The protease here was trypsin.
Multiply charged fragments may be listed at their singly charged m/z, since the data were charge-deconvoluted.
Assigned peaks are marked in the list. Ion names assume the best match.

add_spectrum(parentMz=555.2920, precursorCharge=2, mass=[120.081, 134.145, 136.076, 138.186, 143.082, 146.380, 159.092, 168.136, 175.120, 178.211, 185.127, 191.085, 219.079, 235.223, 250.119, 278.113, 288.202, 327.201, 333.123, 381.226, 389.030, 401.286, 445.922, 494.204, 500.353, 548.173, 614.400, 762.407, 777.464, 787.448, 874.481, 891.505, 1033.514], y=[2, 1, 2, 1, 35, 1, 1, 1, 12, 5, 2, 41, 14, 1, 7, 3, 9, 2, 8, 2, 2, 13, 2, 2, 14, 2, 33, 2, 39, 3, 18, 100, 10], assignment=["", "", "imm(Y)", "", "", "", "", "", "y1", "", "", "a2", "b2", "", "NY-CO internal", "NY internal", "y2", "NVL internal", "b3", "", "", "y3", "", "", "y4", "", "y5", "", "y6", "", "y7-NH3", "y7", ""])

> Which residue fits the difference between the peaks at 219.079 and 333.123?
Difference 114.044, in line with asparagine (N) (residue mass 114.043).

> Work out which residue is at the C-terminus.
Arginine, symbol R.

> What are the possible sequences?
SMNYNVLIR
Est. probability: 99%

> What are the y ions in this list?
y1, y2, y3, y4, y5, y6 and y7.

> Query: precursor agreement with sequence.
The expected m/z is 555.2922, making the error -0.4 ppm.

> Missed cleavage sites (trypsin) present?
Zero.

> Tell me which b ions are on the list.
b2 and b3.